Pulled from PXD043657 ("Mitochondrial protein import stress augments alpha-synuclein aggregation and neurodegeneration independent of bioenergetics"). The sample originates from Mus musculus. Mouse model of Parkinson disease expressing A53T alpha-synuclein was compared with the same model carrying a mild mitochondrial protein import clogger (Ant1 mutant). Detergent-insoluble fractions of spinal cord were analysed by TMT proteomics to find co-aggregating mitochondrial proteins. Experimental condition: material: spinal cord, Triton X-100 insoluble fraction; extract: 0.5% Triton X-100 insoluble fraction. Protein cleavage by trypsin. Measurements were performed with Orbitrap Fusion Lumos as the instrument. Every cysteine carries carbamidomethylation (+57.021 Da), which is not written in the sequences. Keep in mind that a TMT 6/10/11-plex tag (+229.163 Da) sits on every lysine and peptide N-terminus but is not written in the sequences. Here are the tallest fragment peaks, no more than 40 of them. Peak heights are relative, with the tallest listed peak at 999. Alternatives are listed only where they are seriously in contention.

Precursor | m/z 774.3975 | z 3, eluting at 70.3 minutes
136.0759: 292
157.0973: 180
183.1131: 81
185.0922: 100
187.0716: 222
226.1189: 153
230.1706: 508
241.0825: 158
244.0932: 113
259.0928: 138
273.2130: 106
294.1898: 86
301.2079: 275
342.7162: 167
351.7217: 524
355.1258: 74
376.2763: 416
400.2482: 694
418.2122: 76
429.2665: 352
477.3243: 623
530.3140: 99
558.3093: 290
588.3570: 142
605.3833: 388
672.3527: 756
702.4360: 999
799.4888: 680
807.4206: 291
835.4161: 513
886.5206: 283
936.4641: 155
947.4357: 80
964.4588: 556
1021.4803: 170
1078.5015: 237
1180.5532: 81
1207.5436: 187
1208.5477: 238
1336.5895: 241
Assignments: 136.0759 Imm-Y; 157.0973 int SP-28; 185.0922 int SP; 187.0716 int EG; 226.1189 int PQ; 230.1706 whole tag; 241.0825 int EE-18; 244.0932 int EN; 259.0928 int EE; 273.2130 a1; 294.1898 y3-18^2; 301.2079 b1; 342.7162 y4-18^2; 351.7217 y4^2; 376.2763 y1; 400.2482 y5^2; 429.2665 b2; 477.3243 y2; 530.3140 a3; 558.3093 b3; 588.3570 y3-17; 605.3833 y3; 672.3527 b4; 702.4360 y4; 799.4888 y5; 807.4206 a5; 835.4161 b5; 886.5206 y6; 936.4641 a6; 947.4357 b6-17; 964.4588 b6; 1021.4803 b7; 1078.5015 b8; 1207.5436 b9; 1208.5477 b9 13C; 1336.5895 b10
ID: AQENYEGGEEVSPPQTK, probability 99%
Modified residues: only the fixed ones
Chemical formula: C94[13C]8H159N23[15N]2O36
Theoretical neutral mass: 2320.1589 Da
Backbone bonds with an ion: 16 of 16
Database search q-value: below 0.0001
From protein: Ubiquitin carboxyl-terminal hydrolase 9X (Usp9x, P70398)